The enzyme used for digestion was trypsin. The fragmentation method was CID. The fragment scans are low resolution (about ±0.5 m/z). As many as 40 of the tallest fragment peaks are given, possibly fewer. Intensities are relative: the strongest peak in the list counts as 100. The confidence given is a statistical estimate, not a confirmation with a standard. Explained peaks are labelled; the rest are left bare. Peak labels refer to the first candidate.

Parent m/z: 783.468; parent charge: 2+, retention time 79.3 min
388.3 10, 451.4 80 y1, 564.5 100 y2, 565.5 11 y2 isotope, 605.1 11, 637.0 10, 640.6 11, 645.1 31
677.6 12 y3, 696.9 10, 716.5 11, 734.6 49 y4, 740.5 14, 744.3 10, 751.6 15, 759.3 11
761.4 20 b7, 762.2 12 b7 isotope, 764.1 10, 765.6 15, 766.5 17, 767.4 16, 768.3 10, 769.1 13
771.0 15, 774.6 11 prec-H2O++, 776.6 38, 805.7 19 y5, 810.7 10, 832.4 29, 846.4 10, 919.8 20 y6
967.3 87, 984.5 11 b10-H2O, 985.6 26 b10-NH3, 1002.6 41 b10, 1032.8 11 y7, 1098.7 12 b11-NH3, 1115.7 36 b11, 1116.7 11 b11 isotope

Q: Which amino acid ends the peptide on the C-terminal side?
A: Lysine, i.e. K.

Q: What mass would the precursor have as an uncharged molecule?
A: Multiplying (m/z − 1.00728) by 2 gives a neutral mass of 1564.921 Da.

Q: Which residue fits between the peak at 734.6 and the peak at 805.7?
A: The gap comes to 71.1. The residue that fits is alanine (A), residue mass 71.0.

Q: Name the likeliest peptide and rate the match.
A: VFASELNAGIIK[TMTpro], probability 99%

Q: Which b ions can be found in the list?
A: b7, b10 and b11.

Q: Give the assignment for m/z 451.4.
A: The signal at m/z 451.4 corresponds to y1, namely the last residue (K), charge 1+.

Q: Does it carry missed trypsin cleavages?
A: None.

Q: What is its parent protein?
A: Leucine--tRNA ligase, cytoplasmic (LARS1, Q9P2J5), residues 796 to 807.